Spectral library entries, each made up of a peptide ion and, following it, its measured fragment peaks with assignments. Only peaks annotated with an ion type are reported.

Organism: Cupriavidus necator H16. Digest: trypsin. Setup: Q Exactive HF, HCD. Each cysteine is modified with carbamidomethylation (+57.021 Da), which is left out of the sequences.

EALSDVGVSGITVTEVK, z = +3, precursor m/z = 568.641
129.102 <14> [y1-H2O]
130.087 <6> [y1-NH3]
147.113 <13> [y1]
157.097 <5> [internal VG]
173.092 <9> [a2]
173.129 <14> [internal LS-CO]
183.077 <8> [b2-H2O]
187.108 <16> [internal VS]
187.144 <5> [internal IT-CO]
201.087 <16> [b2]
201.124 <11> [internal LS]
215.139 <7> [internal IT]
231.097 <7> [internal TE]
246.181 <21> [y2]
258.145 <7> [internal SGI]
296.161 <18> [b3-H2O]
316.150 <6> [internal LSD]
330.166 <6> [internal VTE]
357.214 <6> [y3-H2O]
359.156 <11> [internal SDVG]
359.193 <6> [internal SGIT]
375.224 <7> [y3]
383.193 <9> [b4-H2O]
431.213 <8> [internal TVTE]
458.261 <6> [y4-H2O]
476.272 <38> [y4]
498.220 <15> [b5-H2O]
516.232 <7> [b5]
575.340 <30> [y5]
597.289 <9> [b6-H2O]
654.309 <21> [b7-H2O]
672.321 <25> [b7]
676.388 <100> [y6]
753.378 <7> [b8-H2O]
771.387 <8> [b8]
789.472 <14> [y7]
846.494 <38> [y8]
933.526 <62> [y9]
1089.617 <10> [y11]
Confidence in the match: almost certain, 99%

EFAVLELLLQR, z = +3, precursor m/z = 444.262
102.055 <17> [a1]
120.081 <10> [immonium F]
143.118 <9> [internal AV-CO]
171.113 <5> [internal AV]
175.119 <24> [y1]
185.165 <4> [internal VL-CO]
199.181 <13> [internal LL-CO]
208.635 <5> [y3^2]
213.160 <6> [internal VL]
215.139 <8> [internal LE-CO]
219.113 <3> [internal FA]
227.175 <5> [internal LL]
242.150 <4> [internal LQ]
243.134 <16> [internal LE]
249.124 <8> [a2]
259.108 <2> [b2-H2O]
265.176 <5> [y4^2]
277.118 <5> [b2]
284.198 <1> [internal AVL]
286.151 <9> [y2-NH3]
303.177 <36> [y2]
318.181 <5> [internal FAV]
330.144 <13> [b3-H2O]
342.202 <4> [internal VLE]
348.156 <15> [b3]
356.217 <6> [internal LEL]
399.236 <6> [y3-NH3]
413.239 <4> [internal AVLE]
416.261 <100> [y3]
419.229 <3> [a4]
429.213 <21> [b4-H2O]
447.224 <10> [b4]
512.320 <1> [y4-NH3]
529.346 <66> [y4]
532.309 <2> [a5]
542.297 <11> [b5-H2O]
560.309 <9> [b5]
642.430 <35> [y5]
671.341 <5> [b6-H2O]
689.349 <10> [b6]
753.461 <4> [y6-H2O]
771.472 <16> [y6]
802.433 <2> [b7]
884.556 <6> [y7]
Confidence in the match: almost certain, 99%

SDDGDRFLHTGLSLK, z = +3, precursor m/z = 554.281
120.081 <100> [immonium F]
129.102 <67> [y1-H2O]
130.086 <49> [y1-NH3]
147.113 <56> [y1]
175.072 <25> [a2]
203.067 <22> [b2]
347.229 <15> [y3]
378.224 <14> [y7^2]
517.335 <23> [y5]
548.279 <39> [prec-H2O^3]
601.265 <19> [b11^2]
618.383 <34> [y6]
657.808 <18> [b12^2]
672.375 <27> [y12^2]
692.317 <52> [b13-H2O^2]
701.317 <20> [b13^2]
729.889 <32> [y13^2]
755.442 <13> [y7]
793.314 <13> [b7]
878.407 <14> [a8]
906.396 <47> [b8]
Confidence in the match: almost certain, 99%